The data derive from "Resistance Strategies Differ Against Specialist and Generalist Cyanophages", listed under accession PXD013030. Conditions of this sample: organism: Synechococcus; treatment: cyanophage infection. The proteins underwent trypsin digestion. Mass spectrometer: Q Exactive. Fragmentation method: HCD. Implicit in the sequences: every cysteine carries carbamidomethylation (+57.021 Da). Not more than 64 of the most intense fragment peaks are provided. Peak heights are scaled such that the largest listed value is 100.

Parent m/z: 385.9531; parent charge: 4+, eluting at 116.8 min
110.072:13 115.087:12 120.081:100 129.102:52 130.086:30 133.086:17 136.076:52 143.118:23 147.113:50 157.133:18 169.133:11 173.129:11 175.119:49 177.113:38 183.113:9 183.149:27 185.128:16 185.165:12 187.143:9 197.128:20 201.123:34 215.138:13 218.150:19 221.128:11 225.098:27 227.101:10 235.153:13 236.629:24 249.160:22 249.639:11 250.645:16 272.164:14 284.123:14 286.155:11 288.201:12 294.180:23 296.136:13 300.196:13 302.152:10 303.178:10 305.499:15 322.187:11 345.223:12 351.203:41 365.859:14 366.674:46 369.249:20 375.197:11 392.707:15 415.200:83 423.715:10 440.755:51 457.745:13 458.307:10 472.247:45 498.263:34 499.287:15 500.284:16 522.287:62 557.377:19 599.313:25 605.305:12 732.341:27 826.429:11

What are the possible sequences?
- SHAIHGEPITFGFK	0.99

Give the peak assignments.
  147.11 y1 +K
  294.18 y2 +F
  351.20 y3 +G
  249.64 y4^2 +F
  599.31 y5 +T
  225.10 b2 +SH
  296.14 b3 +A
  302.15 b6^2 +IHG
  732.34 b7 +E
  366.67 b7^2
  415.20 b8^2 +P
  129.10 y1-H2O
  130.09 y1-NH3
  284.12 internal-GEP
  322.19 internal-HAI
  110.07 imm H
  120.08 imm F